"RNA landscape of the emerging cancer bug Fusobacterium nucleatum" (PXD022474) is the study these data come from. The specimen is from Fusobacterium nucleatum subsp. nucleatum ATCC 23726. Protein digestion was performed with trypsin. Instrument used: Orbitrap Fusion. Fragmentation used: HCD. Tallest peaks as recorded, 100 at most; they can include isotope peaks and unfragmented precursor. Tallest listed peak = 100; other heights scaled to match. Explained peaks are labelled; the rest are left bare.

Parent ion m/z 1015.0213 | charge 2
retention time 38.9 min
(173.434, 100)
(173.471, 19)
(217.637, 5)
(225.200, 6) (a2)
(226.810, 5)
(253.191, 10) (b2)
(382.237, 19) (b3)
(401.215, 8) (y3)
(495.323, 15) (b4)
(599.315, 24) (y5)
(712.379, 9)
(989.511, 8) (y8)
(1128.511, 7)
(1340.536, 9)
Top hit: [Delta:H(2)C(2)]-ILELMEAVDNYIPTPER, probability 40% or anything else, probability 60%